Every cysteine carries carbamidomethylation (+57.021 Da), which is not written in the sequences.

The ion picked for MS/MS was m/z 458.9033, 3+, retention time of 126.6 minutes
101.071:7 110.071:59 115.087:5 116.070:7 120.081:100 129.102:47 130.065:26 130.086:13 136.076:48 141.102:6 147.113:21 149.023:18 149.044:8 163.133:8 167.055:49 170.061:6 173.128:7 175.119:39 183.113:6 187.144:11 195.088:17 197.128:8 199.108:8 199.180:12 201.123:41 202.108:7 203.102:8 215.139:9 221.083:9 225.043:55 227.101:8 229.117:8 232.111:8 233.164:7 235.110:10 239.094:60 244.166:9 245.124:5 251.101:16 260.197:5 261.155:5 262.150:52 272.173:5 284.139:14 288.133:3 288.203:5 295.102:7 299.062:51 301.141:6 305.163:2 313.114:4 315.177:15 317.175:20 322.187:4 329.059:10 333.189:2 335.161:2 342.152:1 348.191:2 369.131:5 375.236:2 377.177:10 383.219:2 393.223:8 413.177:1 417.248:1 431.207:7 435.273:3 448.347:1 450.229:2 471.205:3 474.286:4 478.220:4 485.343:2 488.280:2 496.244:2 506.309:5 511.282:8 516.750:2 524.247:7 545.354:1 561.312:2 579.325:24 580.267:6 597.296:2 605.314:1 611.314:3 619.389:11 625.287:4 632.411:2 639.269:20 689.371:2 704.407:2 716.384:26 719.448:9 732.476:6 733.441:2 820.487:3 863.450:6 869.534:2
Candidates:
#1 VPEWFHGFLSR [0.99]
Modifications: none
Chemical formula: C67H91N17O15
Monoisotopic mass: 1373.6881 Da
Mass error: +0.0 ppm
Bond coverage: 7 of 10
Peak assignments:
F immonium 120.081
H immonium 110.071
y2 262.150
y1 175.119
y6 716.384
y5 579.325
b2 197.128
y7 863.450
y2-NH3 245.124
y3 375.236
y8-NH3^2+ 516.750
internal FLS 348.191
y5-H2O 561.312

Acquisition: The analysed material came from Schistosoma mansoni. Sample conditions: material: male head; time: adult, 45 days after mouse infection; sex: male. The enzyme used for digestion was trypsin.